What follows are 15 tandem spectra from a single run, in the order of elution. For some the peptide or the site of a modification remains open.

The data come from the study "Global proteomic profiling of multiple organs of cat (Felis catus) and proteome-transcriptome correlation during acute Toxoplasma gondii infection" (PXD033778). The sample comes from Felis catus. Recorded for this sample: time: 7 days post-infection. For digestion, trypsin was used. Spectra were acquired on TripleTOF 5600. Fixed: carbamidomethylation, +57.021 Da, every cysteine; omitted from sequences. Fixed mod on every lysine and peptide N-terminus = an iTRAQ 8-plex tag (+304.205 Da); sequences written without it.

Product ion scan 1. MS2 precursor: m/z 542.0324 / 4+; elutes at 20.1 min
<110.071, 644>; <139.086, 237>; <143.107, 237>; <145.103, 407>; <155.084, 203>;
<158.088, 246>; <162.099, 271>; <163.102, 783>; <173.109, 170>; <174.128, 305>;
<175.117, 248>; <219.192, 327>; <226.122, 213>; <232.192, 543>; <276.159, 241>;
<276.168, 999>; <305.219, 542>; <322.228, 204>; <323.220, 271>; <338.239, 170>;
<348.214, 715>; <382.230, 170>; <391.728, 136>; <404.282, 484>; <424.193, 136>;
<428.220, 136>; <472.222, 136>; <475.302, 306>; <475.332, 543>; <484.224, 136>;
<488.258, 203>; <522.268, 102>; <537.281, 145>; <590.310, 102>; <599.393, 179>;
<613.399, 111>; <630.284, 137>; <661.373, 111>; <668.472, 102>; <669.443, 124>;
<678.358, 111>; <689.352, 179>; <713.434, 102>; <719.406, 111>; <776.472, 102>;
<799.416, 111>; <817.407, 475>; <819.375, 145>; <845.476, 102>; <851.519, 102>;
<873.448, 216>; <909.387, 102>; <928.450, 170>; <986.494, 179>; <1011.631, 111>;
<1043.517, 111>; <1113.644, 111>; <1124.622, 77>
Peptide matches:
1) VAHTCLHPQESLPDTR	45%
Marked peaks: [(276.168, "y2"), (348.214, "b4-18(2+)"), (110.071, "imm(H)"), (404.282, "b1"), (817.407, "y7"), (175.117, "y1"), (873.448, "b5"), (928.450, "y8-17"), (428.220, "b5-18(2+)"), (522.268, "b11(3+)"), (713.434, "b4")]

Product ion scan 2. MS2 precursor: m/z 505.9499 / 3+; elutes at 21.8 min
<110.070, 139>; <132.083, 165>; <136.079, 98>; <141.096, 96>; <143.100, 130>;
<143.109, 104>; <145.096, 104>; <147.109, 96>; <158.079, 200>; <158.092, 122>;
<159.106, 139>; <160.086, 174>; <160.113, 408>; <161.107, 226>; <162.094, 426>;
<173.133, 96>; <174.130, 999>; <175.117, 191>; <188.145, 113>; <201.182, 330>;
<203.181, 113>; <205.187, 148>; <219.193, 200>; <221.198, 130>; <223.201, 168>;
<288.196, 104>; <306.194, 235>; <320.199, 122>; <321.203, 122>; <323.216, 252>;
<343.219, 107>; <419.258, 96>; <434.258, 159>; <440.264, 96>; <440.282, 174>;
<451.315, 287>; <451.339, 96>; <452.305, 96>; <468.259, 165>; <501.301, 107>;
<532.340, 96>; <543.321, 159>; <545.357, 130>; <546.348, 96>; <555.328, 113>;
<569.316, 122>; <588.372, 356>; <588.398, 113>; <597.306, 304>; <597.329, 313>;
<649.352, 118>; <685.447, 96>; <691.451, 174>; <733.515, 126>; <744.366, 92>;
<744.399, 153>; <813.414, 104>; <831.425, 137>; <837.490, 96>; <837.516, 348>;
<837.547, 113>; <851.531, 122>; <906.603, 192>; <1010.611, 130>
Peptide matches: no reliable match

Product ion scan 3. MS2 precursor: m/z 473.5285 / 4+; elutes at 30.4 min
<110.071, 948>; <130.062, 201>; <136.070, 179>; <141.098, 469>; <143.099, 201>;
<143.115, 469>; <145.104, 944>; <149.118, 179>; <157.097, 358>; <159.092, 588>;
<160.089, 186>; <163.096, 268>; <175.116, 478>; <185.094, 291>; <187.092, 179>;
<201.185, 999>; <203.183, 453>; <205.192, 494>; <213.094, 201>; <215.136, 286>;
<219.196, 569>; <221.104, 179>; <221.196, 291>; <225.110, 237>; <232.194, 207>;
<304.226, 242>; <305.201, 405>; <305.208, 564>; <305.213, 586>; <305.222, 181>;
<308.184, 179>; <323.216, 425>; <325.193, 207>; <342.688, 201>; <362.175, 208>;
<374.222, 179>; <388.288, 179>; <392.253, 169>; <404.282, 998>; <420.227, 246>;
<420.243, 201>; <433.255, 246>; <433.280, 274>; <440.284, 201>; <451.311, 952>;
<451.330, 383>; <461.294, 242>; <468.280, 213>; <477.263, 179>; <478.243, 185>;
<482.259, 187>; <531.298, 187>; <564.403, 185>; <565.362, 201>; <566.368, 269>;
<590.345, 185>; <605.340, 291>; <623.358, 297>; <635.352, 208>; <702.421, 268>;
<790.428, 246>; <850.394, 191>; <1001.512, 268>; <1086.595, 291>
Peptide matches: unassigned

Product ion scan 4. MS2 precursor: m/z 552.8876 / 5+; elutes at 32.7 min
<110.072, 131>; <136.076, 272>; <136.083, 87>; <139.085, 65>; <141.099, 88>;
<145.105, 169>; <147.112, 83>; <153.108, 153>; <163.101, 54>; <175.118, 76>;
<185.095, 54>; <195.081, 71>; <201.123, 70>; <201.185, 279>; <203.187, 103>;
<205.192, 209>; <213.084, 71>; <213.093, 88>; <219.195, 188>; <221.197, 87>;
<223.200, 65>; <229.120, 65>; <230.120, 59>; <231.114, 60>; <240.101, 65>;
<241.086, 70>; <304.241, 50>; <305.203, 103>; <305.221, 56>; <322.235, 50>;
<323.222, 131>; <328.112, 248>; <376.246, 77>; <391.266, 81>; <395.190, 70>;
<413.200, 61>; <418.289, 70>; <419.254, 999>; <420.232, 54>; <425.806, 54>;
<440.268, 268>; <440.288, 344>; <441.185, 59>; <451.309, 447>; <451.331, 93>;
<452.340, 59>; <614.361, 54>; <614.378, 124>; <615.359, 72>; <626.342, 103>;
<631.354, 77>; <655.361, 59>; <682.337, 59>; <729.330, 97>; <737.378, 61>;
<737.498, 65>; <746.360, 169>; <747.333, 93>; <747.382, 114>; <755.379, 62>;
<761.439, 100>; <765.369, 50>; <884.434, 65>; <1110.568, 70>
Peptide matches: none found

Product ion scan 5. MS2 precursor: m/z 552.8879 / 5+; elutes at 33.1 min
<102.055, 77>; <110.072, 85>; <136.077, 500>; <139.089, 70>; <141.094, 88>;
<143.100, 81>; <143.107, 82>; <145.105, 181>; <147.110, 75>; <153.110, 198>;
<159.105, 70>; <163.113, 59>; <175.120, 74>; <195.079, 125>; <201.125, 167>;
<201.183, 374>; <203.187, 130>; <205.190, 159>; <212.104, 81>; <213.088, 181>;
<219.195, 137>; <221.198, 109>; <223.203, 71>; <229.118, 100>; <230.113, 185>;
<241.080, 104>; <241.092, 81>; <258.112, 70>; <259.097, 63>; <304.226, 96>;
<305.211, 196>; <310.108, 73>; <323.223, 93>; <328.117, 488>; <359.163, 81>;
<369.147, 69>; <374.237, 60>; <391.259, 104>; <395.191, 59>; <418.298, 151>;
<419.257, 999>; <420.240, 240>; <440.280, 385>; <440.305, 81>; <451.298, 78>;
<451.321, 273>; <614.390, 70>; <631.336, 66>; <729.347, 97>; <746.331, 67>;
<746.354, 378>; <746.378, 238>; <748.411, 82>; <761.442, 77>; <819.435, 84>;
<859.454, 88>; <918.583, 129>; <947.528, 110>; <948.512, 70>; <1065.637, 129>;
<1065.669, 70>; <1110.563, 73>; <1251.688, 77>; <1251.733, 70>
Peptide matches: no peptide assigned

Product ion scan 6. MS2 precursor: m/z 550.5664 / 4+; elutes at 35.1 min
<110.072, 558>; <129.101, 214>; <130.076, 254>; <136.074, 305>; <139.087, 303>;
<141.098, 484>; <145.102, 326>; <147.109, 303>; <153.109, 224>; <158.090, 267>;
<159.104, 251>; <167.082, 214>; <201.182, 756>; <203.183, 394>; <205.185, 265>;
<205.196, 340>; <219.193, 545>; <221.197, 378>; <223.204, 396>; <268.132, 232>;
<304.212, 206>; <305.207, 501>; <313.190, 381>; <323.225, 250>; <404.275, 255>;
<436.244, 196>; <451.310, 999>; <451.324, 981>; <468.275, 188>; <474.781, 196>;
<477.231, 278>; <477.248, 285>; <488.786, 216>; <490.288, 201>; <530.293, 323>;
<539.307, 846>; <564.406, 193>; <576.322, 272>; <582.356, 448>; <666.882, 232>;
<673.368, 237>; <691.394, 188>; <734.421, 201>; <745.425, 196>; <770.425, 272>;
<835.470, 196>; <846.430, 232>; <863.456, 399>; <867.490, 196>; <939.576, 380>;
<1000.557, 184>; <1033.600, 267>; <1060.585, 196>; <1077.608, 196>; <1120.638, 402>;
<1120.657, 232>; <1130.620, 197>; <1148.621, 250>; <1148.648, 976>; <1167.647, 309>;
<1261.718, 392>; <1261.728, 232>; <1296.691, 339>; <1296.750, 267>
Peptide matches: unassigned

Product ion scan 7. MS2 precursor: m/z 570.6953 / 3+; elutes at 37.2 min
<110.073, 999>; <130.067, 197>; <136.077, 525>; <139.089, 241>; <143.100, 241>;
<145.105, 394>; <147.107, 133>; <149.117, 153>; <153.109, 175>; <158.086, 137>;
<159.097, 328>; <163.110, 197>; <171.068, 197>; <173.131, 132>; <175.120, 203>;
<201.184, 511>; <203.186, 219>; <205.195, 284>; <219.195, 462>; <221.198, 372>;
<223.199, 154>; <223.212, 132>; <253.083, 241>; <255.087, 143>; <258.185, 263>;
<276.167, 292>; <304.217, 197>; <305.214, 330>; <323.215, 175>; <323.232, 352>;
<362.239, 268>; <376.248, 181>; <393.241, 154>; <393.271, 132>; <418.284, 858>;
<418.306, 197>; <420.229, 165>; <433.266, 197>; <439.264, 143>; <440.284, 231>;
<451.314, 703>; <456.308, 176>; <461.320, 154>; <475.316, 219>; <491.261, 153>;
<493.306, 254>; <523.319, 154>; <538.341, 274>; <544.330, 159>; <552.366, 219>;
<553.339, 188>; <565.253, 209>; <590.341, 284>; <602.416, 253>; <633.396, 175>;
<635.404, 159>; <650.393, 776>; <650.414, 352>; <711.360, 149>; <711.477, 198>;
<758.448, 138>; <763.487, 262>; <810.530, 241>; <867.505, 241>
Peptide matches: no peptide assigned

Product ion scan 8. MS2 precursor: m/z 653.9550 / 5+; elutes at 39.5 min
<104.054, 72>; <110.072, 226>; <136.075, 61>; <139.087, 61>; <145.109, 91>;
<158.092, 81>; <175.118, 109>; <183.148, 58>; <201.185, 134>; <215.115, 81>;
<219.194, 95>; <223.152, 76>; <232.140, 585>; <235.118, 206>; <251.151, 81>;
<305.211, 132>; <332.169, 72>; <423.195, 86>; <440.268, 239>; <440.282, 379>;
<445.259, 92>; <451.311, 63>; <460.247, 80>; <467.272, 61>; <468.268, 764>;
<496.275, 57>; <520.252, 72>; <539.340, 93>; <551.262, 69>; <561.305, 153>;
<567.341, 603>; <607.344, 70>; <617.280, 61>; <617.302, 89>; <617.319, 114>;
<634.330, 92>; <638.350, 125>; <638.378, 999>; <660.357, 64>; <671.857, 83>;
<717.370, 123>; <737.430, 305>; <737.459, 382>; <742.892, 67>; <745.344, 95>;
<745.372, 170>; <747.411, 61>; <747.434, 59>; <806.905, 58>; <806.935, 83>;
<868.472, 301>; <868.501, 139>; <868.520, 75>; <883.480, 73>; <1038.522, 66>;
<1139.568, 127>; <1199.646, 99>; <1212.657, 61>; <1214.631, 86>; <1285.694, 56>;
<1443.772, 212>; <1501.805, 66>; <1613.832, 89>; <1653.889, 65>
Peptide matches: unknown

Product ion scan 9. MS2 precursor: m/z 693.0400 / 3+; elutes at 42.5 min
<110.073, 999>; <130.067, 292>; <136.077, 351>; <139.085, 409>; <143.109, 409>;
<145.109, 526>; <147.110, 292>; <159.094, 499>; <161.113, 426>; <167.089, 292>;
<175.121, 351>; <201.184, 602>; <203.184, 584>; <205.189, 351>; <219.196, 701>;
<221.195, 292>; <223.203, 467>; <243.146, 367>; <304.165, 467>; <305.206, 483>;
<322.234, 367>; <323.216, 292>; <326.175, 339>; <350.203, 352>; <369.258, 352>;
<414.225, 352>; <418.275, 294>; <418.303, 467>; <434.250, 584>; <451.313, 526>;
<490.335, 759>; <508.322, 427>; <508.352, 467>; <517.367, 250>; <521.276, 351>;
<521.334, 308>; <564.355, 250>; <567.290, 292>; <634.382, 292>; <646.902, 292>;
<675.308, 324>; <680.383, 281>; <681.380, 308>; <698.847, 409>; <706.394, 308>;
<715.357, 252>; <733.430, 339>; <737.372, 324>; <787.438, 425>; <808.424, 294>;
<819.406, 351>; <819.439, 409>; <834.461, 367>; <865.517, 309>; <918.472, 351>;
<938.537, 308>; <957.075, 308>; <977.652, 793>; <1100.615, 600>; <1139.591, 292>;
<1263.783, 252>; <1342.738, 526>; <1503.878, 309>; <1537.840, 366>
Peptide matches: not identified

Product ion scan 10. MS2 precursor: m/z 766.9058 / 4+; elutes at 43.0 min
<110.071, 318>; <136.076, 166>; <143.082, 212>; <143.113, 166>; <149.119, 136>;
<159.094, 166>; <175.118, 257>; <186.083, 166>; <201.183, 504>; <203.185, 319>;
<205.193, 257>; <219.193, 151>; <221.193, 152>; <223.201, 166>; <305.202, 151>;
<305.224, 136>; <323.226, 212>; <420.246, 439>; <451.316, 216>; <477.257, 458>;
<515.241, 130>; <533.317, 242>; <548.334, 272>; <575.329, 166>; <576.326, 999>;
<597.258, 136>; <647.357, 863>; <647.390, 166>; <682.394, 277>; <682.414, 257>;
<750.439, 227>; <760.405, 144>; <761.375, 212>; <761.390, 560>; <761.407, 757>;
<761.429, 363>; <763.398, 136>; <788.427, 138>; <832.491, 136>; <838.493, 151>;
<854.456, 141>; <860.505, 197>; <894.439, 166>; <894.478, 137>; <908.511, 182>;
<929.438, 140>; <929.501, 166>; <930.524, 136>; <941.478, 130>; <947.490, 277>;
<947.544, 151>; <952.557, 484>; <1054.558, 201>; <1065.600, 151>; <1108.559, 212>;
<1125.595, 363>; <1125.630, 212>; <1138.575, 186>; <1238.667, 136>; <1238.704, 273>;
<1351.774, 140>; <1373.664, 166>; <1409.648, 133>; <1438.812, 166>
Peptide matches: unidentified

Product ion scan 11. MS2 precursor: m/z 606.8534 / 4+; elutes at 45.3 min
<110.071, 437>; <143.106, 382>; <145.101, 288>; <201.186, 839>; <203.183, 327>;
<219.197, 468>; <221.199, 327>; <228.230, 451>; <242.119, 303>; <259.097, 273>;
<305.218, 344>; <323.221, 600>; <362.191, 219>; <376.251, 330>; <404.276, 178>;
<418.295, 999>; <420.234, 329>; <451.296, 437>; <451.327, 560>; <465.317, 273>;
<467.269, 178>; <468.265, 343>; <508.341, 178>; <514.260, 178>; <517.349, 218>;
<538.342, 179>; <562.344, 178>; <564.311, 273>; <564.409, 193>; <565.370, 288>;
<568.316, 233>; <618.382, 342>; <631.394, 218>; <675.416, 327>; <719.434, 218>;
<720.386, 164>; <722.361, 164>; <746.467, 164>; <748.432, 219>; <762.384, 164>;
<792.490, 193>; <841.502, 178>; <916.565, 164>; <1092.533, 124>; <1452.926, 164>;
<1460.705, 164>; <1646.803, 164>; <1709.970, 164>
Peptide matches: not identified

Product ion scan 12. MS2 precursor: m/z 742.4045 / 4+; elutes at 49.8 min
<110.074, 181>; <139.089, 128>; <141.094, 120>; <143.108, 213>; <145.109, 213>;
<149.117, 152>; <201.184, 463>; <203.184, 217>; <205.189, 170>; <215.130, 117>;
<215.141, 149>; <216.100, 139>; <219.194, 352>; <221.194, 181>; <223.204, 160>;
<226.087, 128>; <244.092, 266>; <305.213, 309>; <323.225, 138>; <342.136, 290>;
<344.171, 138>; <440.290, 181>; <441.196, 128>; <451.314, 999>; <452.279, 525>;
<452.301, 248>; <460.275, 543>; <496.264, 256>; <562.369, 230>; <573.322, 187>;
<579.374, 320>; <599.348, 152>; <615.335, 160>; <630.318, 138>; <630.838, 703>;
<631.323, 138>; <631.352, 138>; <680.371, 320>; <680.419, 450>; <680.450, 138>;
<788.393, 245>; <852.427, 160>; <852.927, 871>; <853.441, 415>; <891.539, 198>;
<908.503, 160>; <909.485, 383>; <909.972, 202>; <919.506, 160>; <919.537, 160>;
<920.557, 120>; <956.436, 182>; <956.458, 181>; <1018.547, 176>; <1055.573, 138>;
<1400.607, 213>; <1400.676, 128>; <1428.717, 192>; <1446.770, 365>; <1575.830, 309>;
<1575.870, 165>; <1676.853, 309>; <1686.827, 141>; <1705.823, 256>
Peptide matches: not identified

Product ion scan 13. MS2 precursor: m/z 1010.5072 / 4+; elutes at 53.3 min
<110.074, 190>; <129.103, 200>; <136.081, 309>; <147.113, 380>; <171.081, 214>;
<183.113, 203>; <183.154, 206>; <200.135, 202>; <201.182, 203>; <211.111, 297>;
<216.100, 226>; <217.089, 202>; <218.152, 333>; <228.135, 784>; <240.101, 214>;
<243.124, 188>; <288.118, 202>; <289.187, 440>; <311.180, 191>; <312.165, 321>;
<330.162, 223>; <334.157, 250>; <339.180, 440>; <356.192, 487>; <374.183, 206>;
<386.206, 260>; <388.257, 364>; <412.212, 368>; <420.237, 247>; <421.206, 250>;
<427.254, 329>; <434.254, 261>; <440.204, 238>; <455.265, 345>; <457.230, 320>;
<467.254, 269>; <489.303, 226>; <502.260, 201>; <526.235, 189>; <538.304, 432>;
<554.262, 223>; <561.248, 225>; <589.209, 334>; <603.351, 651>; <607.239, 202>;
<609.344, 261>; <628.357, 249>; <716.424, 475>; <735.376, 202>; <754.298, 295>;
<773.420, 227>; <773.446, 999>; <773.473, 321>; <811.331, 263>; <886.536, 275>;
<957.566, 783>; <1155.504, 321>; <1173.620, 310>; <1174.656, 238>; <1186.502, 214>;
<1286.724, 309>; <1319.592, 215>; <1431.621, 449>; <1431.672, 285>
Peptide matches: no reliable match

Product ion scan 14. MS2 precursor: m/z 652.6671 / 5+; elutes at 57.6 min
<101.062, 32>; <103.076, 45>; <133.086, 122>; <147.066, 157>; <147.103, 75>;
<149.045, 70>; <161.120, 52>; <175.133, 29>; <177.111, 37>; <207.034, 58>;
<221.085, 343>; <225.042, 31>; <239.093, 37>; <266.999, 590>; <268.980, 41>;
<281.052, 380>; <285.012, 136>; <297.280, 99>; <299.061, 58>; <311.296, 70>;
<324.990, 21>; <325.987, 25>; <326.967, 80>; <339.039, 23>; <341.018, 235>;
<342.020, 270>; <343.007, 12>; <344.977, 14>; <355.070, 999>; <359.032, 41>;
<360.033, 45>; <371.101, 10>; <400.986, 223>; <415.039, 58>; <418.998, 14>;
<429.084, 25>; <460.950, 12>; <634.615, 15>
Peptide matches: no reliable match

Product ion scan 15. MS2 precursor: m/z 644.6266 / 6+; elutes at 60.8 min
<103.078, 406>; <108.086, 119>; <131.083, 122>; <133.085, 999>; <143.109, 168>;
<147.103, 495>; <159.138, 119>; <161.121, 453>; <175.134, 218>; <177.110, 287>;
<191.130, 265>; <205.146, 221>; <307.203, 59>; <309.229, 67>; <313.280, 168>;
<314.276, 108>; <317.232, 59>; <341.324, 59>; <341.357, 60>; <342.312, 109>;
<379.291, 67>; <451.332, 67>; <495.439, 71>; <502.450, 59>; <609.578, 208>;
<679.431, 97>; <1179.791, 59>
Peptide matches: unidentified